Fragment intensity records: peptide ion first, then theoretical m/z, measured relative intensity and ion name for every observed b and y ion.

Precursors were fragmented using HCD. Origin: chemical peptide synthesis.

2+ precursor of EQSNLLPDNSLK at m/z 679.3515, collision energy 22
147.113 1 y1
258.108 9 b2
260.197 1 y2
345.140 2 b3
347.229 1 y3
459.183 2 b4
461.272 2 y4
507.285 1 y9++
550.801 1 y10++
572.267 8 b5
576.299 2 y5
614.830 1 y11++
673.352 100 y6
685.352 9 b6
786.436 35 y7
899.520 8 y8
1013.563 5 y9
1098.506 1 b10
1100.595 18 y10
1211.590 1 b11

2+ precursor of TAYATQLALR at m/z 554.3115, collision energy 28
173.092 79 b2
175.119 23 y1
288.203 15 y2
336.155 59 b3
351.219 16 y6++
359.240 26 y3
407.193 19 b4
468.269 42 y8++
472.324 32 y4
600.383 33 y5
701.430 93 y6
772.468 100 y7
935.531 98 y8

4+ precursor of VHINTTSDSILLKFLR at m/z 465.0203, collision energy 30
175.119 9 y1
237.135 49 b2
350.219 24 b3
395.271 11 y6++
435.271 37 y3
464.262 33 b4
495.329 39 y8++
552.842 37 y9++
563.366 48 y4
596.358 100 y10++
646.882 11 y11++
676.450 63 y5
789.535 66 y6
902.619 8 y7
989.651 8 y8

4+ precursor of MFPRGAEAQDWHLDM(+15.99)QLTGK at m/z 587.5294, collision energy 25
147.113 1 y1
204.134 1 y2
279.116 10 b2
305.182 2 y3
330.668 1 b6++
395.189 1 b7++
418.266 1 y4
430.708 1 b8++
520.249 1 y13+++
529.769 2 y9++
552.251 1 b10++
552.253 1 b14+++
622.808 10 y10++
657.983 1 y17+++
660.329 1 b6
680.322 3 y11++
690.334 100 y18+++
693.360 1 y6
739.357 25 y19+++
744.351 2 y12++
779.870 2 y13++
789.371 1 b7
808.387 2 y7
827.875 1 b14++
844.391 1 y14++
860.408 1 b8
908.420 1 y16++
921.471 2 y8
1058.530 1 y9

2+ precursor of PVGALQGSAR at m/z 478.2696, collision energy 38
175.119 20 y1
197.128 15 b2
246.156 2 y2
254.150 14 b3
325.187 9 b4
390.210 12 y4
518.268 12 y5
631.352 14 y6
702.389 7 y7
759.411 100 y8
858.479 33 y9

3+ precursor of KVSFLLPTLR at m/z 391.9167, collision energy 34
175.119 20 y1
228.171 4 b2
243.655 39 y4++
288.203 8 y2
300.197 1 y5++
315.203 3 b3
344.723 1 b6++
389.251 25 y3
462.271 14 b4
486.303 100 y4
523.324 1 y9++
575.355 20 b5
599.388 3 y5
688.439 1 b6
712.472 1 y6

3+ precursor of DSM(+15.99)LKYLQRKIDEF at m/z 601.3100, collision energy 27
166.086 100 y1
203.066 18 b2
295.129 9 y2
350.102 26 b3
377.676 2 b6++
463.186 6 b4
468.251 3 y7++
524.793 6 y8++
576.298 6 b9++
606.325 34 y9++
640.345 10 b10++
670.372 37 y10++
696.887 20 b11++
726.914 49 y11++
754.401 55 b12++
800.432 25 y12++
818.922 54 b13++

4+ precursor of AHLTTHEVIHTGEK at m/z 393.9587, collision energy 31
147.113 92 y1
167.092 6 y3++
209.103 100 b2
276.155 15 y2
286.145 13 y5++
322.187 20 b3
331.174 18 b6++
333.177 36 y3
350.517 7 y9+++
380.537 8 b10+++
384.200 8 y10+++
395.696 41 b7++
417.882 11 y11+++
434.225 62 y4
445.230 24 b8++
455.577 21 y12+++
476.241 15 b13+++
501.263 11 y13+++
525.272 35 y9++
571.283 27 y5
575.796 10 y10++
626.320 13 y11++
684.367 19 y6
783.436 9 y7
790.384 10 b7
912.479 13 y8

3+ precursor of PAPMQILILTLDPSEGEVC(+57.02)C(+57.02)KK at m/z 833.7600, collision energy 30
147.113 13 y1
169.097 20 b2
266.150 6 b3
525.249 8 b5
595.269 8 y4
597.268 100 y10++
638.333 21 b6
654.782 13 y11++
751.417 28 b7
818.389 16 y14++
864.501 34 b8
874.932 18 y15++
880.402 18 y7
931.474 19 y16++
977.585 11 b9
988.016 18 y17++
1009.444 14 y8
1096.476 14 y9
1166.091 17 y20++
1193.529 77 y10
1308.556 20 y11
1522.688 9 y13

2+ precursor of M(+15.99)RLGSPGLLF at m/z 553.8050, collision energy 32
166.086 38 y1
279.170 25 y2
329.671 1 b6++
358.181 5 b7++
414.723 12 b8++
471.266 4 b9++
474.249 2 b4
546.329 3 y5
561.281 12 b5
715.356 50 b7
828.440 100 b8
941.524 13 b9

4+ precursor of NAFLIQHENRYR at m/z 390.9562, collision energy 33
175.119 38 y1
186.087 6 b2
292.147 5 y6+++
304.667 21 y4++
333.156 4 b3
338.182 8 y2
369.188 21 y5++
372.528 14 y8+++
410.223 11 y9+++
437.718 76 y6++
459.246 2 y10+++
501.747 100 y7++
558.289 100 y8++
608.326 6 y4
612.318 2 b10++
614.831 35 y9++
688.365 4 y10++
737.369 3 y5
874.428 2 y6

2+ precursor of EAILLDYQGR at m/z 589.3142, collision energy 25
175.119 1 y1
201.087 36 b2
232.140 7 y2
314.171 40 b3
360.199 7 y3
376.190 2 y6++
427.255 20 b4
432.732 8 y7++
489.274 10 y8++
523.262 22 y4
524.793 1 y9++
540.339 5 b5
638.289 91 y5
655.366 2 b6
751.373 100 y6
818.429 1 b7
864.457 72 y7
946.488 1 b8
977.541 13 y8
1048.579 1 y9

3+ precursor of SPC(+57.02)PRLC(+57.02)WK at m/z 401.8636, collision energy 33
147.113 36 y1
185.092 10 b2
333.192 14 y2
345.123 2 b3
356.184 1 b6++
381.708 1 y5++
430.234 99 y6++
493.223 8 y3
510.249 100 y7++
558.776 26 y8++
606.307 5 y4
762.408 2 y5
859.461 40 y6
871.391 1 b7
1019.491 11 y7